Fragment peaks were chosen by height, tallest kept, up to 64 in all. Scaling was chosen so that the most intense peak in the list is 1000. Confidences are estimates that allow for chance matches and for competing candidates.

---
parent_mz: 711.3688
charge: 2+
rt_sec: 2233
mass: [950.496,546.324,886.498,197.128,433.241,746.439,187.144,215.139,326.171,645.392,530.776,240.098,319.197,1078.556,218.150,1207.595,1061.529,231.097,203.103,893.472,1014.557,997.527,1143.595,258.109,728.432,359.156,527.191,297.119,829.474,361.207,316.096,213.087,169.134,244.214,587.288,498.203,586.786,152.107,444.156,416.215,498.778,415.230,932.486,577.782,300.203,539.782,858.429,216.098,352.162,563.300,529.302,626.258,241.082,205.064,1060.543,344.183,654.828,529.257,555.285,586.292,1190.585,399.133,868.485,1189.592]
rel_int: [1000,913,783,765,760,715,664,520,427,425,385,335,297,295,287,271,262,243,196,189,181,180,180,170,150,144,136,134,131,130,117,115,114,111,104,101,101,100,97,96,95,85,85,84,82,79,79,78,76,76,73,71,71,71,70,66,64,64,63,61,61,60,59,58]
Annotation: 187.144 a_2, 197.128 b_2-H2O, 203.103 int. TE-CO, 205.064 int. GM[Oxidation], 213.087 int. TE-H2O, 215.139 b_2, 216.098 int. NT, 218.150 y_2, 231.097 int. TE, 240.098 int. EQ-H2O, 258.109 int. EQ, 319.197 y_3, 326.171 b_3-H2O, 344.183 b_3, 359.156 int. TEQ, 415.230 y_4-H2O, 416.215 y_4-NH3, 433.241 y_4, 529.257 b_5, 529.302 y_5-NH3, 530.776 y_10-H2O++, 539.782 y_10++, 546.324 y_5, 645.392 y_6, 654.828 y_12++, 728.432 y_7-H2O, 746.439 y_7, 829.474 y_8-CH4SO, 886.498 y_9-CH4SO, 893.472 y_8, 932.486 y_9-H2O, 950.496 y_9, 1014.557 y_10-CH4SO, 1060.543 y_10-H2O, 1061.529 y_10-NH3, 1078.556 y_10, 1143.595 y_11-CH4SO, 1189.592 y_11-H2O, 1190.585 y_11-H2O isotope, 1207.595 y_11
Top candidate: LTEQGM[Oxidation]TVINTAK (0.99)
Modifications: oxidation on M6
Precursor error: -0.1 ppm
Intensity explained: 84%
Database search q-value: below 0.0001
Source protein: Rho-related protein racC (RACC, Q24816)
Residues: 133-145
Organism: Entamoeba histolytica
Residues whose order the peaks leave open: A12-K13

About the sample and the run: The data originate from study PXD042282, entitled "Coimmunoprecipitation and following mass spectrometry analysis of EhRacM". The sample originates from Entamoeba histolytica HM-1:IMSS. The sample: strain: HM-1:IMSS; material: trophozoites; genotype: HA-EhRacM overexpression; treatment: DSP crosslinking; medium: BIS medium; extract: anti-HA co-immunoprecipitation eluate. Proteins were proteolysed with trypsin. The experiment used Orbitrap Fusion Lumos as its mass spectrometer.